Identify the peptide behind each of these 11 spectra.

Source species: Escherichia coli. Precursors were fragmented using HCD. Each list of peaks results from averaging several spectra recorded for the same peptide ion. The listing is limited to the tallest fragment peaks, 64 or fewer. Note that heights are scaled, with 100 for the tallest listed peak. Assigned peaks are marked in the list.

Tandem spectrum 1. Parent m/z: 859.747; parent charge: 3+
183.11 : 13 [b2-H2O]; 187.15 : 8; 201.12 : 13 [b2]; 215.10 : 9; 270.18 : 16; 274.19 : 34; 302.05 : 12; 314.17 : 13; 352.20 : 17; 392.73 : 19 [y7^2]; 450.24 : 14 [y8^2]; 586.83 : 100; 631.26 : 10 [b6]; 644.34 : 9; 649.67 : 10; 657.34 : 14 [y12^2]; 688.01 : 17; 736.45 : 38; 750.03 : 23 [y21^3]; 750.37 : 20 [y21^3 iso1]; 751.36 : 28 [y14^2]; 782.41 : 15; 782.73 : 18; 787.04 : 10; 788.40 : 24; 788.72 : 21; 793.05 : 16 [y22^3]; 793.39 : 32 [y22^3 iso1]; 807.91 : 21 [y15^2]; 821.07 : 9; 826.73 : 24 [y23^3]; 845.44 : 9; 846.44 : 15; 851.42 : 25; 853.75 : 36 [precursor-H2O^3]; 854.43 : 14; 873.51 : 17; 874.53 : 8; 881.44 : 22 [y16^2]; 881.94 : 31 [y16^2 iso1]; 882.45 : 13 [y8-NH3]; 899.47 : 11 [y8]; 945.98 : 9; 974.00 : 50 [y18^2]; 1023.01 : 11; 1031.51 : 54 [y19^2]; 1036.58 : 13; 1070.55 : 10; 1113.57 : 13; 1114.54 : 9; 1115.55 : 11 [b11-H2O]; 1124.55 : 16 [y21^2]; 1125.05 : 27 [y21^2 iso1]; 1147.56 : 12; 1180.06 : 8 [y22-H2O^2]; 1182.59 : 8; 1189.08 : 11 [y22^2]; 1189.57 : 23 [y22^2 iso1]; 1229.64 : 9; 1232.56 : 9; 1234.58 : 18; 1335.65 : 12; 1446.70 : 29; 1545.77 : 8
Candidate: VTEGEN[Deamidated]GKFIGMGEIDDEGRVAPR (fairly high, 90%)
Residues whose order the peaks leave open: G4-E5, G7-K8, G11-M12, G13-D16, E18-R24

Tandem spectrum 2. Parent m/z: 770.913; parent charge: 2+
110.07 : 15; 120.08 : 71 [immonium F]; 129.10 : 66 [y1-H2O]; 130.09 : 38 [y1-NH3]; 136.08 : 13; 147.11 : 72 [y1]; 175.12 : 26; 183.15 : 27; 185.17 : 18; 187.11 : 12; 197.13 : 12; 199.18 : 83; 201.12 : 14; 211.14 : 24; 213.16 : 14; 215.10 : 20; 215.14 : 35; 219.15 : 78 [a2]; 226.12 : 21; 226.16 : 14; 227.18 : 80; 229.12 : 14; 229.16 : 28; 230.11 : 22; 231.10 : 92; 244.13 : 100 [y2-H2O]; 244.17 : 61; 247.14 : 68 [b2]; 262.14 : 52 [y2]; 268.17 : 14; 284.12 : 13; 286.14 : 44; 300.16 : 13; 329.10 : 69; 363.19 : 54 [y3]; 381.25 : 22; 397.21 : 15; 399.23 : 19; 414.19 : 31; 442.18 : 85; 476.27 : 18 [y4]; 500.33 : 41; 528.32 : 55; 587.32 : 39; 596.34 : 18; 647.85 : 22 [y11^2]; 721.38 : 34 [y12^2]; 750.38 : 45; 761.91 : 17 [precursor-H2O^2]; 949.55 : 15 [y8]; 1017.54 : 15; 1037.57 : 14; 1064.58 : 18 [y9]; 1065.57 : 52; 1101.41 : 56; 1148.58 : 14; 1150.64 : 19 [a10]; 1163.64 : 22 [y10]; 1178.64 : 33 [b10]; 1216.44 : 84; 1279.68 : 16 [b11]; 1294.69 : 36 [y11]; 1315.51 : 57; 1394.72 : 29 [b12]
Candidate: VFMVDRFGLLTDK (high, 99%)
Residues whose order the peaks leave open: R6-L9

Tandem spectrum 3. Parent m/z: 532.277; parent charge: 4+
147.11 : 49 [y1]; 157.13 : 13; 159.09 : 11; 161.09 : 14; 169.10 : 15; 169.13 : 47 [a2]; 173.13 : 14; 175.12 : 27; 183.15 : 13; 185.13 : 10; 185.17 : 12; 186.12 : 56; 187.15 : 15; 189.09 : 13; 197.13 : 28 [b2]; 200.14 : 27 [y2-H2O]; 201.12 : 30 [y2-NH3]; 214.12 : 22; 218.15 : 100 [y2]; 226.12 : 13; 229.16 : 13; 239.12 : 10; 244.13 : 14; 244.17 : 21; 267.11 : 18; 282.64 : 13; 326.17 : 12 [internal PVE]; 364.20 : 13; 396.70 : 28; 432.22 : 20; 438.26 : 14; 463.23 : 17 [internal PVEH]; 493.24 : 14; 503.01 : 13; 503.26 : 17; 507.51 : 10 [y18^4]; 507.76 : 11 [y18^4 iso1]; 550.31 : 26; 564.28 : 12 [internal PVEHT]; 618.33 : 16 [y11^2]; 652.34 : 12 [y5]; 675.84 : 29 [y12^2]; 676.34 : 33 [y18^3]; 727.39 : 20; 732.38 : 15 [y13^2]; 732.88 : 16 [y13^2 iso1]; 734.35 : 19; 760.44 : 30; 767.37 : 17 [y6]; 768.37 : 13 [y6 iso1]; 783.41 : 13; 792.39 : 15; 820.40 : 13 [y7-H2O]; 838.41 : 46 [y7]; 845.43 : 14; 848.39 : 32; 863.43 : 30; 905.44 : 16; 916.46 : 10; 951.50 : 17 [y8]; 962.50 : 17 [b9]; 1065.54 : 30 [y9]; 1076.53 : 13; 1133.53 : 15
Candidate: VPVEHTLDAVNIADRYDAK (high, 99%)
Residues whose order the peaks leave open: V3-T6, R15-D17

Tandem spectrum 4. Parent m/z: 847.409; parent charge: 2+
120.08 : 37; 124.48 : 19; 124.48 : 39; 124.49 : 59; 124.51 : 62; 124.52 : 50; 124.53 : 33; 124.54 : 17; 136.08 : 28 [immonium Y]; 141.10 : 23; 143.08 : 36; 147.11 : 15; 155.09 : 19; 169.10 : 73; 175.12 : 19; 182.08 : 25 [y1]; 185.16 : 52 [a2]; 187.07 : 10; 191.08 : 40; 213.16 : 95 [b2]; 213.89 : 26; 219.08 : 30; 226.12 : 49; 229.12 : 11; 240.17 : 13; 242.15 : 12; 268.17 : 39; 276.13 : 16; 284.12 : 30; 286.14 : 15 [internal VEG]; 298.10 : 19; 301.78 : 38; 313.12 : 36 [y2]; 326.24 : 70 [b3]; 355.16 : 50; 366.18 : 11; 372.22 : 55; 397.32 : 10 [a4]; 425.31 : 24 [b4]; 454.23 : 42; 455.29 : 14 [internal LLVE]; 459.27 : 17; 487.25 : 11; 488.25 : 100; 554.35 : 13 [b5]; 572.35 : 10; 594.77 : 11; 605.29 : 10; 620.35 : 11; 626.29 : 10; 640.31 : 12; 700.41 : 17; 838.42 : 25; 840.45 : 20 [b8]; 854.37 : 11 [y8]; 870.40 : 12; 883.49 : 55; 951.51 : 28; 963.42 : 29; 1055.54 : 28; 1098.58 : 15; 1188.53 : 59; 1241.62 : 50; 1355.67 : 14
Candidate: VLLVEGNDPQGTASMY (fairly high, 90%)
Residues whose order the peaks leave open: V1-L2, G6-D8, P9-S14

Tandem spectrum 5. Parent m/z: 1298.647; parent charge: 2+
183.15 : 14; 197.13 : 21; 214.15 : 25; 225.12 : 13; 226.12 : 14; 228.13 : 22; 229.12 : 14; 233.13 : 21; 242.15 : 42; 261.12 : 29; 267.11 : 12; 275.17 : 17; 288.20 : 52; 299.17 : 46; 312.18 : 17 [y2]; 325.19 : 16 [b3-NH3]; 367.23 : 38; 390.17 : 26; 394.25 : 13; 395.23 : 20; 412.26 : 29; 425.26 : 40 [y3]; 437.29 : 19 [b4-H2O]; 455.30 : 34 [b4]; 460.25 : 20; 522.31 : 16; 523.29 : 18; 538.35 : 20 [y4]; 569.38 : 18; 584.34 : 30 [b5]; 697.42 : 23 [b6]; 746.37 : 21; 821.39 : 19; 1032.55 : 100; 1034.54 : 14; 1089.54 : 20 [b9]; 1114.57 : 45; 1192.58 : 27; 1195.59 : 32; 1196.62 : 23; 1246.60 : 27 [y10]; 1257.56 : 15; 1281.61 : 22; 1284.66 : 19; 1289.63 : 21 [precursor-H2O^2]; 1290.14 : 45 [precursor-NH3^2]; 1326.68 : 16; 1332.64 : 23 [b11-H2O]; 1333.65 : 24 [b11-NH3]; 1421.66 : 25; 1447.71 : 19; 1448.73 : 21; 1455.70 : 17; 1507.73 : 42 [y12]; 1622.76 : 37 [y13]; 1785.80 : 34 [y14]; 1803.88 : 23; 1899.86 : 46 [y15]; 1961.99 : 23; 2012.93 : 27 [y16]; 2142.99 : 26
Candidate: VNKLELNYDNFMEEFTAILHR (high, 99%)
Residues whose order the peaks leave open: V1-L4, N10-F11, M12-A17, H20-R21

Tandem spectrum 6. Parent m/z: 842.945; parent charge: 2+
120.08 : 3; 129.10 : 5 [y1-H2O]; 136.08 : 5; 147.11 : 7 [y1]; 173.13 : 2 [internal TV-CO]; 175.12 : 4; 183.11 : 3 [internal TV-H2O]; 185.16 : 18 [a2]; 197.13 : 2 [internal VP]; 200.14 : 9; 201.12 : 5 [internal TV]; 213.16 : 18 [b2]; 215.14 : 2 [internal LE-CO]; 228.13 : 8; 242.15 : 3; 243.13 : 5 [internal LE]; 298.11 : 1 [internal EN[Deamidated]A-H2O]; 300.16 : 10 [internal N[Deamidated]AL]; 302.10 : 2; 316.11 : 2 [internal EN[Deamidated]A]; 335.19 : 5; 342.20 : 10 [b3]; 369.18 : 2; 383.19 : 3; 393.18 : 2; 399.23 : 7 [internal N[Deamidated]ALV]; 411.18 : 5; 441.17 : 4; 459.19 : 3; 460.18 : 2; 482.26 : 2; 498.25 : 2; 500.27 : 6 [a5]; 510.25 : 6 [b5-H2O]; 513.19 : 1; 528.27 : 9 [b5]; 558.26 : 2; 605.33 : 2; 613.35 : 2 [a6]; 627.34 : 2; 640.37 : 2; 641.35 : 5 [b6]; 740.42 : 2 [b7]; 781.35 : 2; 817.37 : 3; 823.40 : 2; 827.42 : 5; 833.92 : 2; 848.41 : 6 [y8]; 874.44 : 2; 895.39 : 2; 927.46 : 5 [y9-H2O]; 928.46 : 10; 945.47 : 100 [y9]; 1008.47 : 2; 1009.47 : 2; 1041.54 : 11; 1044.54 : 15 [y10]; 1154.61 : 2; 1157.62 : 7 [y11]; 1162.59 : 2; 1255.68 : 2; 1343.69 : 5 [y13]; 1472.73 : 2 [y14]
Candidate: VLEN[Deamidated]ALVPPMGESTVK (fairly high, 90%)
Residues whose order the peaks leave open: V1-L2, N4-A5, P9-V15

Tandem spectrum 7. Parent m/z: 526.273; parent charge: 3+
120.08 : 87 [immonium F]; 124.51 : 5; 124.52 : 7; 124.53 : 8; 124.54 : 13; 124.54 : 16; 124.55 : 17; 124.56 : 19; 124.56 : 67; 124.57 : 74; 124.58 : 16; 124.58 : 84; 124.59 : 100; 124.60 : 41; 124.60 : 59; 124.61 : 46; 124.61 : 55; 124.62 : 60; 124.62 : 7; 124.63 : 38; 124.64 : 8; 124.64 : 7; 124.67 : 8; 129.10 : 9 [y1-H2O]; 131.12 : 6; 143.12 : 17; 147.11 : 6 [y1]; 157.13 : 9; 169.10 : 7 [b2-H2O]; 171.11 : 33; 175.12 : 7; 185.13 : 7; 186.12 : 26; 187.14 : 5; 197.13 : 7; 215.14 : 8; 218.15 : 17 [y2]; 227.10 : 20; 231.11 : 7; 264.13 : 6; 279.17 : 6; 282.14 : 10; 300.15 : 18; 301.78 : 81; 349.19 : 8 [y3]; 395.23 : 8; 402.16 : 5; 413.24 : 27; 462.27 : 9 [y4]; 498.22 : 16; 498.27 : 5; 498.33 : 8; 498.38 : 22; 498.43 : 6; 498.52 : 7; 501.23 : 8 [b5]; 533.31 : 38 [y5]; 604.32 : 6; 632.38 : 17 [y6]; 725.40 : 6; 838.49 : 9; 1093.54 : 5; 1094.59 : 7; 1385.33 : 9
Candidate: VSENAPEAFVALMAK (fairly high, 90%)
Residues whose order the peaks leave open: V1-A5, P6-F9

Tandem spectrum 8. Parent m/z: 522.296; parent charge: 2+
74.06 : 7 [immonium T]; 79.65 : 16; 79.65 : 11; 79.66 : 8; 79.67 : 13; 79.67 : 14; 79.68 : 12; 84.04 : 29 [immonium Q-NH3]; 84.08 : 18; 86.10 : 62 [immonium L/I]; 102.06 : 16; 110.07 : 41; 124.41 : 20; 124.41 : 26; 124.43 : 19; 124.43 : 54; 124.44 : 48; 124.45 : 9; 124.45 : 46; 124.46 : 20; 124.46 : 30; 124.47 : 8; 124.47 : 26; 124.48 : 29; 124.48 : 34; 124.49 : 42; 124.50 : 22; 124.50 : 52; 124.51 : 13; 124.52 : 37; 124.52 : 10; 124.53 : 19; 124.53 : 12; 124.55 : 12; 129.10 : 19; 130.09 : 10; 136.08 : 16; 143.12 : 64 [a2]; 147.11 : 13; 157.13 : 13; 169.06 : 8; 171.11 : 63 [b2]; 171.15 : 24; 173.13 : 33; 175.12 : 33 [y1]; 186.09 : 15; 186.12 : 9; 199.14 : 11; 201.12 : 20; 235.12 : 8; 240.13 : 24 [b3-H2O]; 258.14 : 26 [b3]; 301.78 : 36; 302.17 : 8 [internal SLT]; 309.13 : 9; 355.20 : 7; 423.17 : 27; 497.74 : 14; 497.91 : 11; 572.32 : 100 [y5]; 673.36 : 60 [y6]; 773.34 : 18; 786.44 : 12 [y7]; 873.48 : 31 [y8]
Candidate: VASLTPQTAR (high, 99%)
Residues whose order the peaks leave open: V1-A2, P6-A9

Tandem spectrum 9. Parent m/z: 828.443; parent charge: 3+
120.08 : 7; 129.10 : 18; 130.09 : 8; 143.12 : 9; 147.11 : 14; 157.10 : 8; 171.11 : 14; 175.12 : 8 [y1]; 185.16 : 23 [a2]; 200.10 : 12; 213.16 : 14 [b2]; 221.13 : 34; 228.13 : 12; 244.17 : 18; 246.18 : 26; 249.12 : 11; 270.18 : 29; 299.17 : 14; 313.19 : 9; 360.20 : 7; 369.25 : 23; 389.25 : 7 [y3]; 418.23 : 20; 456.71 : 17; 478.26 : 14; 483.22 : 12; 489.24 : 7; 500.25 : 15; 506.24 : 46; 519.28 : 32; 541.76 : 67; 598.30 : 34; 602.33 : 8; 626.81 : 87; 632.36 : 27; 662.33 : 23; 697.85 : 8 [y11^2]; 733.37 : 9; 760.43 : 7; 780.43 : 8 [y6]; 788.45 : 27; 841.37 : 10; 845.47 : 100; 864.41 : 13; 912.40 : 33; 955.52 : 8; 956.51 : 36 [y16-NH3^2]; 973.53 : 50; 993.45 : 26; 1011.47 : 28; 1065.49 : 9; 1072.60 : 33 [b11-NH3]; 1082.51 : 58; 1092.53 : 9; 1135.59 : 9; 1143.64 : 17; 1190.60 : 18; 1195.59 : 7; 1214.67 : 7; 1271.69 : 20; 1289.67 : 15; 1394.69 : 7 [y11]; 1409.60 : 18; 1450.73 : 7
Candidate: VLSLAAVQLHGN[Deamidated]EEQLYIDTLR (fairly high, 90%)
Residues whose order the peaks leave open: V1-L2, S3-G11, N12-L16, Y17-D19, T20-L21

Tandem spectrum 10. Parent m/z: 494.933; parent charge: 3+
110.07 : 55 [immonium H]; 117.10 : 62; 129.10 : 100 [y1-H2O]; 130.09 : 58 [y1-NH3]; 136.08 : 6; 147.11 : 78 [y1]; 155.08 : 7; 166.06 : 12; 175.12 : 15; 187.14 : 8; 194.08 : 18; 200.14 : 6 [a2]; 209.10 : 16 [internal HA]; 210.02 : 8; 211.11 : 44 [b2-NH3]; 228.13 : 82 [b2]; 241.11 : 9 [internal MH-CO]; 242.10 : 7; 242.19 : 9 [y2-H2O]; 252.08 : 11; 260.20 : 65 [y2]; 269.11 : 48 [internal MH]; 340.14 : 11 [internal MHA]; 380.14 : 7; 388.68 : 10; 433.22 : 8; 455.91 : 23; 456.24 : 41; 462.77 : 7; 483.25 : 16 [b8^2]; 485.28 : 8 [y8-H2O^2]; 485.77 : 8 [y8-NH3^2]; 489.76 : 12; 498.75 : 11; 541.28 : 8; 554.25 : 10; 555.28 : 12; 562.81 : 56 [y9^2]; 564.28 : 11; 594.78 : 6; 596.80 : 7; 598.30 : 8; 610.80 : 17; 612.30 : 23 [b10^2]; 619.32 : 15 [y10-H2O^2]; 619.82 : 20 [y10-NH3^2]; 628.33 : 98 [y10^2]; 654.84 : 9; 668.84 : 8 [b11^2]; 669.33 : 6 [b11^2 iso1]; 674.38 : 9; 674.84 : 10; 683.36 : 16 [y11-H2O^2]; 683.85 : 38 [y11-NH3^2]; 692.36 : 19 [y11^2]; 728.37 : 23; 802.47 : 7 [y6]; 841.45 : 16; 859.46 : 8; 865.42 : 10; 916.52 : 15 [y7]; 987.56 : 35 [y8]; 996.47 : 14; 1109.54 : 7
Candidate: VQMHANKREEIK (high, 99%)
Residues whose order the peaks leave open: K7-R8

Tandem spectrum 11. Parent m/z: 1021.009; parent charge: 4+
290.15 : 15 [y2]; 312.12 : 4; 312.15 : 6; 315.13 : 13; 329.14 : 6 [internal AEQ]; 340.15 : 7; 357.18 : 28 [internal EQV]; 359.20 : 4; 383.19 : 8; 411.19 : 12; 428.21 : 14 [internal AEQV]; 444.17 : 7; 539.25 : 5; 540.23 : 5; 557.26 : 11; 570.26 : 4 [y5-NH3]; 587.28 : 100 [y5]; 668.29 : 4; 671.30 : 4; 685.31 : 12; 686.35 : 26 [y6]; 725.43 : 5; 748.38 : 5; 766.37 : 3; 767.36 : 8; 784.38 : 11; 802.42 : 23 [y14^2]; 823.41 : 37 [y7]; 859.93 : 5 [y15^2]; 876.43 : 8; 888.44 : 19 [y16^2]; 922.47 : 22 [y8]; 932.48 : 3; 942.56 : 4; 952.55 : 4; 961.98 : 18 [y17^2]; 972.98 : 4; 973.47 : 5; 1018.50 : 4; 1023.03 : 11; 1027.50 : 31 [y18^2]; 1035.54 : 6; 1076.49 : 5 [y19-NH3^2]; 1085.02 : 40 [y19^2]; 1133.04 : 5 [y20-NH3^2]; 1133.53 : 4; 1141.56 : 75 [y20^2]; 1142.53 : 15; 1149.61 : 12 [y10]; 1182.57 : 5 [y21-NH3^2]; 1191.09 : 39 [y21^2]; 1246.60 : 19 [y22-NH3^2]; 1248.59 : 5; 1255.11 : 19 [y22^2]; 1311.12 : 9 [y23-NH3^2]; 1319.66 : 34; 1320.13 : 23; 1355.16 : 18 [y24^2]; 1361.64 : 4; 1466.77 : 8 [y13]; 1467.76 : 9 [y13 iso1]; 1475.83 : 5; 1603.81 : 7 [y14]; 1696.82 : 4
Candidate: VFVDN[Deamidated]GLLRLN[Deamidated]EAEQVLDMFGDHFGLNIVHVPAEDR (fairly high, 95%)
Residues whose order the peaks leave open: V1-E12, A13-E14, F24-L26, N27-I28, P32-E34, D35-R36